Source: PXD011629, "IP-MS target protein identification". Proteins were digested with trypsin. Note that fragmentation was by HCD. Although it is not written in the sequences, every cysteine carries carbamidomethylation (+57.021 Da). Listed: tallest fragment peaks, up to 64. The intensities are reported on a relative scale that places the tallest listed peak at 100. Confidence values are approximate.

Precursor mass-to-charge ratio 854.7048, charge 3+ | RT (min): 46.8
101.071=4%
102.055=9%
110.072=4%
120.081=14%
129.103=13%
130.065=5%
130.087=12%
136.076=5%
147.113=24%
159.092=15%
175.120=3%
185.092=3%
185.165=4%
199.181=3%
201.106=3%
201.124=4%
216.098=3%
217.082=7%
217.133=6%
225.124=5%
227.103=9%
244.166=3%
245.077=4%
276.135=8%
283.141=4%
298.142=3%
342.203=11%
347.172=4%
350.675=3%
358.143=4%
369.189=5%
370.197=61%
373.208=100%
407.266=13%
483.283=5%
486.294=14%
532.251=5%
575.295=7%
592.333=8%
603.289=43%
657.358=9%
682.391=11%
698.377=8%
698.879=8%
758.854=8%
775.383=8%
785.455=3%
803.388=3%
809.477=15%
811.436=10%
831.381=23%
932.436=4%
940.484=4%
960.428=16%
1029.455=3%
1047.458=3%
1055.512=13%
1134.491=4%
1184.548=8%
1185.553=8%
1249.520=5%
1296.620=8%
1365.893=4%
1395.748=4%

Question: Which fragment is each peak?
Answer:
ion	m/z
y1 +K	147.11
y3 +FI	407.27
y5 +FQ	682.39
y6 +E	811.44
y7 +E	940.48
y8 +D	1055.51
y9 +E	1184.55
b3 +RPD	369.19
b4 +Y	532.25
b5 +A	603.29
b6^2 +P	350.68
b7 +M	831.38
b8 +E	960.43
b9 +S	1047.46
b10 +S	1134.49
b11 +D	1249.52
y1-H2O	129.10
y1-NH3	130.09
b9-H2O	1029.46
a5	575.30
a7	803.39
a8	932.44
int PME	358.14
immonium Q	101.07
immonium E	102.06
immonium F	120.08
immonium Y	136.08
y9 iso1	1185.55

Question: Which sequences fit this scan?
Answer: RPDYAPMESSDEEDEEFQFIK (99%)

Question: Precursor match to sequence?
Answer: +0.8 ppm, based on a calculated m/z of 854.7041.

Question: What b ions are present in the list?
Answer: b3, b4, b5, b6, b7, b8, b9, b10 and b11.